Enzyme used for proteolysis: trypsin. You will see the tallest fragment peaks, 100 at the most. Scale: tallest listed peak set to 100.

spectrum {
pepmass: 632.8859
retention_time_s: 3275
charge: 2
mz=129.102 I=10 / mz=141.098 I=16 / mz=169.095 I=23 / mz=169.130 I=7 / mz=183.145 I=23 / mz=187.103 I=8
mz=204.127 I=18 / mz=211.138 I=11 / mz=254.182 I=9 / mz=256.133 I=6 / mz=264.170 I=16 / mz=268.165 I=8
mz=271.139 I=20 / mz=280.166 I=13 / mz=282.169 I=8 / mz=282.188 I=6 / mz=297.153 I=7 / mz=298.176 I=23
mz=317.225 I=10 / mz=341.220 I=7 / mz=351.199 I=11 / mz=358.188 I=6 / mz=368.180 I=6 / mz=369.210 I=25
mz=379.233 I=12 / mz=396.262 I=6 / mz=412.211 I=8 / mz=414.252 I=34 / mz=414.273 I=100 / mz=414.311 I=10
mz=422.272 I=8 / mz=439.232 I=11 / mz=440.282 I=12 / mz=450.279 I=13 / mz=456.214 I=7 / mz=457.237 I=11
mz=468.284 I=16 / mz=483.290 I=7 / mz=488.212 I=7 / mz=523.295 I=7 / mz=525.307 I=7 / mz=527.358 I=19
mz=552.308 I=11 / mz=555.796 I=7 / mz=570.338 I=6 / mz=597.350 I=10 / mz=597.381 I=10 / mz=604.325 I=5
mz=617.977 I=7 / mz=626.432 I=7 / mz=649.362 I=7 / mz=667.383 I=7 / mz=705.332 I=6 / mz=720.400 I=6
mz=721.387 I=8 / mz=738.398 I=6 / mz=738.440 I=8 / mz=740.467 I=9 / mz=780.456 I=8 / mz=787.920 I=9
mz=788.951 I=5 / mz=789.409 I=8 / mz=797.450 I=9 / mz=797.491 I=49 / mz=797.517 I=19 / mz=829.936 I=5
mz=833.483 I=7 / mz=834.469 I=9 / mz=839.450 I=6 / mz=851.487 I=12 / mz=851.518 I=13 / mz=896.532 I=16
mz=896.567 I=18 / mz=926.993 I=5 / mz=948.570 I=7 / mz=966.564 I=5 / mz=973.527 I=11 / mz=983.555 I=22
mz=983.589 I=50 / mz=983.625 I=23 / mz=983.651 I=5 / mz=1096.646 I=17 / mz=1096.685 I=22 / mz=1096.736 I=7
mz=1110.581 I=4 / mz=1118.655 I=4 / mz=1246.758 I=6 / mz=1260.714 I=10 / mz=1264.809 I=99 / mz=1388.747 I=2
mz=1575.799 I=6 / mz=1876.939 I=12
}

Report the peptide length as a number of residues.
Peptide length = 13 residues.

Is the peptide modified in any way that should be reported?
No, nothing to report.

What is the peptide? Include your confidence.
APLSVGNVLPIGK (0.99)

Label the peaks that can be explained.
129.102 -> y1-18 | 169.095 -> b2 | 254.182 -> a3 | 264.170 -> b3-18 | 268.165 -> PIG internal | 280.166 -> PLS-18 internal | 298.176 -> PLS internal | 341.220 -> a4 | 351.199 -> b4-18 | 369.210 -> b4 | 396.262 -> y4-18 | 414.273 -> y4 | 450.279 -> b5-18 | 468.284 -> b5 | 483.290 -> y10-18(2+) | 525.307 -> b6 | 527.358 -> y5 | 626.432 -> y6 | 720.400 -> b8-18 | 721.387 -> b8-17 | 740.467 -> y7 | 780.456 -> y8-17 | 797.491 -> y8 | 833.483 -> b9-18 | 834.469 -> b9-17 | 851.487 -> b9 | 896.567 -> y9 | 948.570 -> b10 | 966.564 -> y10-17 | 983.589 -> y10 | 1096.685 -> y11 | 1118.655 -> b12

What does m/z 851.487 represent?
m/z 851.487, ion b9, the first 9 residues (APLSVGNVL), charge 1+.